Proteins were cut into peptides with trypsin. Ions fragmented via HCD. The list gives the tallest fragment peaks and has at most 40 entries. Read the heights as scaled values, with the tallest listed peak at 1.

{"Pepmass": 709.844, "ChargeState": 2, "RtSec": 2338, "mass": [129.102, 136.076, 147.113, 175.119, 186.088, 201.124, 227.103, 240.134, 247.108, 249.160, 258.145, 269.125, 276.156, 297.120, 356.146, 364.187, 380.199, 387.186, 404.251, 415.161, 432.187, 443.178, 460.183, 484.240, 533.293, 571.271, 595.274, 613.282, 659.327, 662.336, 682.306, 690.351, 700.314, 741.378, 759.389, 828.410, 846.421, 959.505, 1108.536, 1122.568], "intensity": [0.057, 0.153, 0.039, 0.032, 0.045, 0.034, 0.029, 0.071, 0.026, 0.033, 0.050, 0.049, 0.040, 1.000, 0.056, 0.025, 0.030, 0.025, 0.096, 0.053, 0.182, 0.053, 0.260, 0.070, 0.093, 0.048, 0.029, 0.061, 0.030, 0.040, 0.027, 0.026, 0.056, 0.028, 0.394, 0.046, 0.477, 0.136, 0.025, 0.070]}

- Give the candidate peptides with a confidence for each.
  [Gln->pyro-Glu]-QGQYLSPEEKEK (firm, 99%)

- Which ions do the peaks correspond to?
  297.120: b3
846.421: y7
759.389: y6
460.183: b4
432.187: a4
136.076: imm(Y)
959.505: y8
404.251: y3
533.293: y4
484.240: int PEEK
1122.568: y9
613.282: int PEEKE
129.102: y1-H2O
356.146: int PEE
443.178: int SPEE
258.145: y2-H2O
269.125: a3
828.410: y7-H2O
186.088: int GQ
662.336: y5
276.156: y2
147.113: y1
201.124: int LS
380.199: y6(2+)
227.103: int PE
741.378: y6-H2O
364.187: int YLS
387.186: int EEK

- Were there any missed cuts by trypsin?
  missed=1; after K10.

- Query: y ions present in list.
  y1, y2, y3, y4, y5, y6, y7, y8 and y9.

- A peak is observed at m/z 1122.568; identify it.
  At m/z 1122.568: y9, corresponding to the last 9 residues (YLSPEEKEK), charge 1+.

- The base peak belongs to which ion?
  It is b3 at m/z 297.120: the first 3 residues (QGQ), charge 1+.